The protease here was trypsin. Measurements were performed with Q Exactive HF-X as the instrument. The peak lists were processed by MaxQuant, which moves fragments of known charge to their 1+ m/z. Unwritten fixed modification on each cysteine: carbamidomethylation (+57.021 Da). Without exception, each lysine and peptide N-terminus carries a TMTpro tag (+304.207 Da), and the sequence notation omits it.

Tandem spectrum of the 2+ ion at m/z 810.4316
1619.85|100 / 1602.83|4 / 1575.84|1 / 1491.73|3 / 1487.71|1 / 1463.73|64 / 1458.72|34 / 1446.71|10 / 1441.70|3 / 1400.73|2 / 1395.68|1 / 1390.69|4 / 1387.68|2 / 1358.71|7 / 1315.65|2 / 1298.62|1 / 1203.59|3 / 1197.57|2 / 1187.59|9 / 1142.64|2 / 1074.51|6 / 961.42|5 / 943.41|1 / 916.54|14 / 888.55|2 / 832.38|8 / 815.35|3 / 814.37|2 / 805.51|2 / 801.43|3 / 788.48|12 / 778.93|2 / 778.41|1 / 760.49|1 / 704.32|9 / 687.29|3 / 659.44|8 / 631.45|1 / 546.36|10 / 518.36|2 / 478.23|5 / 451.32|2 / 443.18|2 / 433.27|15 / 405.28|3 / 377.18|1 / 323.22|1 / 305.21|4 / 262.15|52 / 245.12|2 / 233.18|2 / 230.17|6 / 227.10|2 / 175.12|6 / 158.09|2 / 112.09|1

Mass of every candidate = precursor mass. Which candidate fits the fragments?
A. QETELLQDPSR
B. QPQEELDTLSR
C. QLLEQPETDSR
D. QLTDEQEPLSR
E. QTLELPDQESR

It's C: QLLEQPETDSR. Ion matches (b and y): 5 for A, 5 for B, 16 for C, 7 for D and 5 for E.

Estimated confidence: very high, 99%
Fragment matches: 112.09 imm(R-NH3), 158.09 y1-NH3, 175.12 y1, 227.10 int. PE, 245.12 y2-NH3, 262.15 y2, 305.21 whole tag, 377.18 y3, 405.28 a1, 433.27 b1, 443.18 int. PETD, 478.23 y4, 518.36 a2, 546.36 b2, 631.45 a3, 659.44 b3, 687.29 y6-NH3, 704.32 y6, 760.49 a4, 788.48 b4, 801.43 parent-H2O++, 814.37 y7-H2O, 815.35 y7-NH3, 832.38 y7, 888.55 a5, 916.54 b5, 943.41 y8-H2O, 961.42 y8, 1074.51 y9, 1142.64 b7, 1187.59 y10, 1358.71 b9, 1619.85 parent